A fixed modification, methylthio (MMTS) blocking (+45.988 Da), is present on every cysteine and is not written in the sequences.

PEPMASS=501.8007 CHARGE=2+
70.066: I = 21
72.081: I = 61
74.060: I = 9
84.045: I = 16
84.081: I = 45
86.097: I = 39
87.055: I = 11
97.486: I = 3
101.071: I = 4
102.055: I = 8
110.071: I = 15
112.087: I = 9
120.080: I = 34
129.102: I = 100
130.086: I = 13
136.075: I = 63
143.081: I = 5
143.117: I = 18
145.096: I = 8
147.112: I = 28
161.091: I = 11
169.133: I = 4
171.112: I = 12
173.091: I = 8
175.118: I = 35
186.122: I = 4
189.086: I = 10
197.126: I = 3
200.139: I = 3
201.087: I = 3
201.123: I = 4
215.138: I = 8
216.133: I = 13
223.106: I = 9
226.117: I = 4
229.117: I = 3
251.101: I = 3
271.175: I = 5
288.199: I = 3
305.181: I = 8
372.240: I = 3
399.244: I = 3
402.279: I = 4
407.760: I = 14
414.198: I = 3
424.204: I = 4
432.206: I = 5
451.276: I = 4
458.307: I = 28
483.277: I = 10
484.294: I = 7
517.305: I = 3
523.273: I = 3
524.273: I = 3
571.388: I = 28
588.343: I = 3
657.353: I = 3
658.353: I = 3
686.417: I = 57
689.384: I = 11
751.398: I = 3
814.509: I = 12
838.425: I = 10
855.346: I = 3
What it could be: {"TSKDIAVLR": "confident"}
PTMs: none | Calculated mass: 1001.5869 Da | Precursor error: -0.1 ppm | Cleavages seen: 7 of 8 | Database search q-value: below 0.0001 | Protein match: Fatty acid synthase subunit beta (FAS1, P07149) | Protein positions: 1437-1445 | Organism: Saccharomyces cerevisiae | Neutral mass: 1001.587 Da
Peak labels: 72.081 [V immonium]; 74.060 [a1]; 84.081 [K-NH3 immonium]; 86.097 [L/I immonium]; 112.087 [R-NH3 immonium]; 161.091 [a2]; 175.118 [y1]; 189.086 [b2]; 271.175 [y2-NH3]; 288.199 [y2]; 399.244 [y7-NH3^2+]; 407.760 [y7^2+]; 414.198 [b4-H2O]; 432.206 [b4]; 451.276 [y8^2+]; 458.307 [y4]; 571.388 [y5]; 686.417 [y6]; 814.509 [y7]

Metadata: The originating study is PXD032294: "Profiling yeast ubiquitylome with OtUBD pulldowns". Organism of origin: Saccharomyces cerevisiae. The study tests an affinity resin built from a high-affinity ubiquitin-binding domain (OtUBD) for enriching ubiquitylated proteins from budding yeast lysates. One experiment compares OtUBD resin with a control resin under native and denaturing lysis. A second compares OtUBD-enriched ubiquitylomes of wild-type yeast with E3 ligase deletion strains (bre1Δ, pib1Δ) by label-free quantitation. The sample: material: whole cell lysate, affinity pulldown eluate; medium: YPD; time: mid-exponential phase. The protein sample was treated with trypsin for digestion. What were the spectra measured on? Q Exactive.